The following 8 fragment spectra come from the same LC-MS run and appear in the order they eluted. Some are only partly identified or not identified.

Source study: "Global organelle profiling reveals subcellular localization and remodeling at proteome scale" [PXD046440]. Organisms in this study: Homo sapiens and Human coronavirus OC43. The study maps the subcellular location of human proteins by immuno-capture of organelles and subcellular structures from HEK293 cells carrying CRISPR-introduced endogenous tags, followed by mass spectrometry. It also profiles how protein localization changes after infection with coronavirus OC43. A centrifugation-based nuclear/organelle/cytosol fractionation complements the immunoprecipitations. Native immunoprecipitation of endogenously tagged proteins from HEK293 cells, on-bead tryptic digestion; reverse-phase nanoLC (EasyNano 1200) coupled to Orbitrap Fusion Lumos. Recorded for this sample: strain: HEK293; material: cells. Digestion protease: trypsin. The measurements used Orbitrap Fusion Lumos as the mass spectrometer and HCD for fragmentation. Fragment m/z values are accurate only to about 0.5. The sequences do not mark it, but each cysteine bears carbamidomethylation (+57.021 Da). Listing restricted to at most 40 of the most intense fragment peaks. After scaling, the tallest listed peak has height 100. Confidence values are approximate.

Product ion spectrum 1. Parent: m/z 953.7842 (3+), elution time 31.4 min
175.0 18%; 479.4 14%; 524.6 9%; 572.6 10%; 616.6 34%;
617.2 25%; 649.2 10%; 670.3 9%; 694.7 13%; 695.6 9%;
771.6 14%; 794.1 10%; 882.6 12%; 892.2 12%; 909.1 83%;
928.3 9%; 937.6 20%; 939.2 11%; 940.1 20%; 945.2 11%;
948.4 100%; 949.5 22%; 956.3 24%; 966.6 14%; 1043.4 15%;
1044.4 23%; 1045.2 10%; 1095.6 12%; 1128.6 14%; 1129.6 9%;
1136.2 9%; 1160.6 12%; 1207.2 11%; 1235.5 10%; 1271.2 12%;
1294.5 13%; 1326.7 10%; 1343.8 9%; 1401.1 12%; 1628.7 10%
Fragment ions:
y1+ +R: 175.0
y12++: 616.6
y17++: 909.1
y18++ +D: 966.6
y20++ +EE: 1095.6
b5+: 670.3
b7+ +EE: 928.3
b8+ +D: 1043.4
b13+: 1628.7
b20++: 1207.2
b21++ +G: 1235.5
Leading candidate: RQQQEEEDLN[+0.9840]LEDRGEETVLGGGTR 0.75

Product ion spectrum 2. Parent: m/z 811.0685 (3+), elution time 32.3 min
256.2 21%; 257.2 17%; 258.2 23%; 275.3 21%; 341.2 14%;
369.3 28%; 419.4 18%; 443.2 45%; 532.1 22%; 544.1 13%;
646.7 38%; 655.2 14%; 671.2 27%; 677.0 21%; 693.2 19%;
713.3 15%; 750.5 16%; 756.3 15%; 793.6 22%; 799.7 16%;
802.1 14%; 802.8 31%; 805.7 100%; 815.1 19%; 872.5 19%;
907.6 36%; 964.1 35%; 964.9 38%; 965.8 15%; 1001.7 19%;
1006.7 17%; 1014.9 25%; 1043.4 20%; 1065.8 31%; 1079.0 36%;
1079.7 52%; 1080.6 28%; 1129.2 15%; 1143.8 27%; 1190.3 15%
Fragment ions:
y2+ +QK: 275.3
y14++: 872.5
b10++: 693.2
b11++ +D: 750.5
b12++ +E: 815.1
b15++ +LAN: 964.1
b16++ +T: 1014.9
b16+++: 677.0
b17++ +Q: 1079.0
y2-NH3+: 258.2
Leading candidate: RLCQENQWLRDELANTQQK picked at isotope +1 0.45; or RLCQ[+0.9840]ENQWLRDELANTQQK 0.20; or RLCQENQ[+0.9840]WLRDELANTQQK 0.10; or RLCQEN[+0.9840]QWLRDELANTQQK 0.10

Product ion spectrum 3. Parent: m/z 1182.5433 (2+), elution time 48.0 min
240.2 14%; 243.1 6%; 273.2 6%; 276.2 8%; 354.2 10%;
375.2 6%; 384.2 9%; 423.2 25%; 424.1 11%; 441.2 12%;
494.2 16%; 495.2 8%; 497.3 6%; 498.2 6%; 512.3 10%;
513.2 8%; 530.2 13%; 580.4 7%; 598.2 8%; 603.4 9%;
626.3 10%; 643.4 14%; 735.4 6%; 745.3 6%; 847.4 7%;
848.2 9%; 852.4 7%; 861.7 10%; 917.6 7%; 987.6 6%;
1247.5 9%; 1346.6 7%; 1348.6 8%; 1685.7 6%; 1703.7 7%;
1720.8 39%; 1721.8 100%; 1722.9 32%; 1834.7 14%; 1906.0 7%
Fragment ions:
y2+ +EK: 276.2
y3+ +V: 375.2
y5+ +EV: 603.4
y7+ +LM: 847.4
y11+: 1348.6
y15+: 1720.8
y16++ +L: 917.6
b5+: 530.2
b6+ +L: 643.4
y15-NH3+: 1703.7
b2-H2O+: 240.2
b3-H2O+: 354.2
b4-H2O+: 441.2
b5-H2O+: 512.3
b6-NH3+: 626.3
Leading candidate: EQNSALPTSSQDEELMEVVEK picked at isotope +1 0.55; or EQNSALPTSSQ[+0.9840]DEELMEVVEK 0.25

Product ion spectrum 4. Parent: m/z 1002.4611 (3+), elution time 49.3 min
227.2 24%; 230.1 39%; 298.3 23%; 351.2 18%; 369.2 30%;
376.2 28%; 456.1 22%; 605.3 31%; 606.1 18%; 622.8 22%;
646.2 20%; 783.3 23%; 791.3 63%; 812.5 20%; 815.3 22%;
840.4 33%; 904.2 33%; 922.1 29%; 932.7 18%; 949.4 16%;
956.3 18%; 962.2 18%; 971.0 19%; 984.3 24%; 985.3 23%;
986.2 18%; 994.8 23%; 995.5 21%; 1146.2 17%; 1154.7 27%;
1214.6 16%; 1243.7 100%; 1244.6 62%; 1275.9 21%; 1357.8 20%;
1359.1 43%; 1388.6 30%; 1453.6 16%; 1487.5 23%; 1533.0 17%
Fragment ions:
y3+ +NSR: 376.2
y5+ +ND: 605.3
y6+ +W: 791.3
y7+ +I: 904.2
y10+ +PEL: 1243.7
y12+ +EN[+0.9840]: 1487.5
y16++: 956.3
y22++: 1275.9
y24++ +PE: 1388.6
b2+ +DN: 230.1
b4+ +PE: 456.1
b18++: 994.8
y19-H2O++: 1146.2
b15-H2O++: 815.3
y10+ isotope: 1244.6
Leading candidate: DNPEAAVHIFEGTHEN[+0.9840]PELIWNDNSR 0.65; or DNPEAAVHIFEGTHENPELIWNDNSR picked at isotope +1 0.10

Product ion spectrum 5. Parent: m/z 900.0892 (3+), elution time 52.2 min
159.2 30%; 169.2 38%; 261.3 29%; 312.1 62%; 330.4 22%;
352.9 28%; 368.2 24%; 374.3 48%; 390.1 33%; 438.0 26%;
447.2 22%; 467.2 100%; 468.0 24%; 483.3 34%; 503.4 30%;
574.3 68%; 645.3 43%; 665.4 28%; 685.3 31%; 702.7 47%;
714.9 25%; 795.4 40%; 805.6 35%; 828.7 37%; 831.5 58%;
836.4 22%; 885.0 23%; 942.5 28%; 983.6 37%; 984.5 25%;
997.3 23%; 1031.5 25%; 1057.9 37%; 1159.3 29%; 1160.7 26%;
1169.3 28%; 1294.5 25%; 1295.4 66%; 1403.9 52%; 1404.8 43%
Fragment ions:
y2+ +NK: 261.3
y3+ +E: 390.1
y4+ +L: 503.4
y5+ +A: 574.3
y6+ +A: 645.3
y7+ +W: 831.5
y12+: 1403.9
y12++: 702.7
b3+ +HTE: 368.2
b4+ +V: 467.2
b6+ +PT: 665.4
b9+ +GTC: 983.6
b12+ +PVD: 1294.5
y8-NH3+: 942.5
b7-H2O++: 352.9
Imm-W: 159.2
b4+ isotope: 468.0
b9+ isotope: 984.5
y12+ isotope: 1404.8
Leading candidate: HTEVPTGTCPVDPFEAQWAALENK picked at isotope +1 0.45; or HTEVPTGTCPVDPFEAQ[+0.9840]WAALENK 0.45

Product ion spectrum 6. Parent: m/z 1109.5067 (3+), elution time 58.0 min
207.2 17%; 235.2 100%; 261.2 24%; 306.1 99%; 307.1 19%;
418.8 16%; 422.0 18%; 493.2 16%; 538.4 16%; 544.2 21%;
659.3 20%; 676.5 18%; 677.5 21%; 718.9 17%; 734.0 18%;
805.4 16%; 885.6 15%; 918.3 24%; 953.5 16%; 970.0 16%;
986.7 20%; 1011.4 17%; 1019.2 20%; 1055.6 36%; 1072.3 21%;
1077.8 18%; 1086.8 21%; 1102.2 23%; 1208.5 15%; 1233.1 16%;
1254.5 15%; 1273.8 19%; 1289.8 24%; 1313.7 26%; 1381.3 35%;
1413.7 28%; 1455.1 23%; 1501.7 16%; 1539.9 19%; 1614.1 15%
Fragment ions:
y6+: 676.5
y7+ +E: 805.4
y8+ +L: 918.3
y9+ +H: 1055.6
y12+ +TEQ: 1413.7
y24+++: 970.0
b2+ +YA: 235.2
b3+ +A: 306.1
b12++: 718.9
b18++: 1072.3
b26++: 1539.9
y6-NH3+: 659.3
y25-H2O++: 1501.7
a2+: 207.2
a5+: 538.4
Leading candidate: YAALFSQM[+15.9949]SYEEMMTLTEQHLESQNVTK picked at isotope +1 0.65; or YAALFSQMSYEEMM[+15.9949]TLTEQ[+0.9840]HLESQNVTK 0.05; or YAALFSQMSYEEM[+15.9949]MTLTEQ[+0.9840]HLESQNVTK 0.05; or YAALFSQ[+0.9840]M[+15.9949]SYEEMMTLTEQHLESQNVTK 0.05

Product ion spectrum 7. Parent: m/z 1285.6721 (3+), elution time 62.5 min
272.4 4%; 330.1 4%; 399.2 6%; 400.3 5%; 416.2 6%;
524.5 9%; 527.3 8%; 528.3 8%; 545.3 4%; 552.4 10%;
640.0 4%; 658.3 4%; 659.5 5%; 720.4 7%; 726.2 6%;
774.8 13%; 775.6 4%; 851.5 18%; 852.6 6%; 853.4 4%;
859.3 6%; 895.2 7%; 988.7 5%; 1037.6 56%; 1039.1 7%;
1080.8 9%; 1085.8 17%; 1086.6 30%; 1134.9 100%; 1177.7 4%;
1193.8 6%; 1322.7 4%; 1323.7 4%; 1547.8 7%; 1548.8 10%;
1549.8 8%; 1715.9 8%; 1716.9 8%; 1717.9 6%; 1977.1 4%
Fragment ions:
y4+: 528.3
y7+ +PLL: 851.5
y9+ +TQ: 1080.8
y11+ +EL: 1322.7
y13+ +PQ[+0.9840]: 1548.8
y13++: 774.8
y15+ +PA: 1716.9
y17+ +PY: 1977.1
y18++ +P: 1037.6
y19++ +P: 1085.8
y20++ +P: 1134.9
b4+: 416.2
b19++: 988.7
b4-NH3+: 399.2
b5-H2O+: 545.3
b6-H2O+: 658.3
b6-NH3+: 659.5
y7+ isotope: 852.6
y13+ isotope: 1549.8
y15+ isotope: 1717.9
Leading candidate: SQLSFLPTEAQAQVSPPPPYPAPQ[+0.9840]ELTQPLLQQPR 0.80

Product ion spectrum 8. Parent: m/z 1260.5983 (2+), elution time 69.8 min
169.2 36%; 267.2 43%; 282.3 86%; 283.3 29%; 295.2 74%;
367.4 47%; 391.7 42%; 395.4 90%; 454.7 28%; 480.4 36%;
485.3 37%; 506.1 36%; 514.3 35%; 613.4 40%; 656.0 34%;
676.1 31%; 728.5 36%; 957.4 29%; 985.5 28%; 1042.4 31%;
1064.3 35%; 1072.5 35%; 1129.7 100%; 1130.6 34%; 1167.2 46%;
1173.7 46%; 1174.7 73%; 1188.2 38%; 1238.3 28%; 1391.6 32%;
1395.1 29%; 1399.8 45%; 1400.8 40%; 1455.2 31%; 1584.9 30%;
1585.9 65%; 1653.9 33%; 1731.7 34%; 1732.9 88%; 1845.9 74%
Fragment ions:
y4+: 506.1
y8+: 985.5
y9+ +S: 1072.5
y10+ +T: 1173.7
y12+ +LL: 1399.8
y14+ +GQ[+0.9840]: 1585.9
y15+ +F: 1732.9
y16+ +I: 1845.9
y19++ +PAL: 1064.3
b2+ +MY: 295.2
a2+: 267.2
y12+ isotope: 1400.8
Leading candidate: MYVPALIFGQ[+0.9840]LLTSSNYDDDEK 0.55; or MYVPALIFGQLLTSSNYDDDEK picked at isotope +1 0.20